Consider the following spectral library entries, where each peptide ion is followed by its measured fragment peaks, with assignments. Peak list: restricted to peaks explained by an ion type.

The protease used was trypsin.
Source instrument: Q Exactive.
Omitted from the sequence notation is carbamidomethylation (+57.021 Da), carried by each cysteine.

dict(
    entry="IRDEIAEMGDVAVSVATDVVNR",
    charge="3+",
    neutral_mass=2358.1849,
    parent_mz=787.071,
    ms2=[(171.113, 9, "int(VA)"), (175.119, 34, "y(1)"), (187.108, 15, "int(VS)"), (304.096, 19, "int(MGD)"), (487.299, 31, "y(4)"), (602.323, 12, "y(5)"), (703.374, 50, "y(6)"), (774.412, 100, "y(7)"), (827.428, 29, "b(7)"), (873.478, 32, "y(8)"), (960.510, 96, "y(9)"), (1059.578, 17, "y(10)"), (1130.514, 58, "b(10)"), (1130.615, 12, "y(11)"), (1300.618, 42, "b(12)")]
)
How sure: confident

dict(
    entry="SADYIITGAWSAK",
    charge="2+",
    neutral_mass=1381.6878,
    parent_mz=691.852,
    ms2=[(129.102, 33, "y(1)-H2O"), (130.086, 4, "y(1)-NH3"), (131.082, 32, "a(2)"), (136.076, 100, "immonium Y"), (141.066, 3, "b(2)-H2O"), (147.113, 29, "y(1)"), (159.076, 33, "b(2)"), (159.092, 26, "immonium W"), (199.180, 16, "int(II-CO)"), (201.123, 7, "y(2)-NH3"), (215.139, 4, "int(IT)"), (218.150, 5, "y(2)"), (227.176, 4, "int(II)"), (249.160, 6, "int(YI-CO)"), (251.102, 20, "int(DY-CO)"), (274.103, 89, "b(3)"), (277.155, 4, "int(YI)"), (279.097, 17, "int(DY)"), (305.182, 24, "y(3)"), (350.135, 3, "int(ADY)"), (392.180, 12, "int(DYI)"), (409.171, 20, "a(4)"), (437.166, 21, "b(4)"), (491.260, 13, "y(4)"), (619.318, 19, "y(6)"), (720.366, 38, "y(7)"), (833.451, 53, "y(8)"), (946.534, 22, "y(9)"), (1224.626, 4, "y(11)")]
)
How sure: confident

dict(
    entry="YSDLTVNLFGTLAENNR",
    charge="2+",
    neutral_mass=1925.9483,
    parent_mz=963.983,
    ms2=[(136.076, 59, "immonium Y"), (158.092, 7, "y(1)-NH3"), (173.128, 7, "int(TV-CO)"), (175.119, 26, "y(1)"), (201.123, 8, "int(TV)"), (251.102, 11, "b(2)"), (315.166, 7, "int(TVN)"), (316.151, 7, "int(SDL)"), (348.119, 34, "b(3)-H2O"), (366.130, 43, "b(3)"), (403.205, 36, "y(3)"), (562.251, 10, "b(5)-H2O"), (603.284, 25, "y(5)"), (716.368, 12, "y(6)"), (817.413, 11, "y(7)"), (856.429, 10, "y(8)-H2O"), (874.438, 76, "y(8)"), (1021.506, 100, "y(9)"), (1134.588, 33, "y(10)"), (1248.635, 92, "y(11)"), (1347.700, 25, "y(12)"), (1348.701, 34, "y(12) iso1"), (1448.750, 23, "y(13)"), (1449.749, 26, "y(13) iso1")]
)
How sure: confident

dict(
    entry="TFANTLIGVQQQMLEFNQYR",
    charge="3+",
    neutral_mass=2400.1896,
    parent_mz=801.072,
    ms2=[(171.113, 15, "int(IG)"), (175.119, 37, "y(1)"), (197.129, 7, "int(TL-H2O)"), (215.140, 14, "int(TL)"), (216.098, 13, "int(NT)"), (217.137, 6, "int(ML-CO)"), (221.129, 93, "a(2)"), (228.135, 6, "int(VQ)"), (243.134, 8, "int(LE)"), (245.132, 6, "int(ML)"), (249.123, 50, "b(2)"), (257.124, 42, "int(QQ)"), (260.106, 4, "int(QM)"), (269.124, 16, "int(ANT-H2O)"), (285.156, 22, "int(GVQ)"), (287.135, 7, "int(ANT)"), (329.182, 4, "int(NTL)"), (338.182, 25, "y(2)"), (385.183, 14, "int(QQQ)"), (413.214, 5, "int(GVQQ)"), (434.203, 14, "b(4)"), (466.241, 19, "y(3)"), (517.242, 13, "b(5)-H2O"), (535.251, 5, "b(5)"), (580.285, 42, "y(4)"), (630.324, 20, "b(6)-H2O"), (631.307, 7, "b(6)-NH3"), (648.335, 7, "b(6)"), (727.353, 83, "y(5)"), (743.409, 7, "b(7)-H2O"), (744.394, 8, "b(7)-NH3"), (761.417, 4, "b(7)"), (818.440, 7, "b(8)"), (856.395, 97, "y(6)"), (969.480, 100, "y(7)"), (1100.521, 69, "y(8)"), (1211.554, 6, "y(9)-NH3"), (1228.575, 21, "y(9)"), (1229.581, 21, "y(9) iso1"), (1339.612, 4, "y(10)-NH3"), (1340.618, 5, "y(10)-NH3 iso1"), (1356.632, 20, "y(10)")]
)
How sure: confident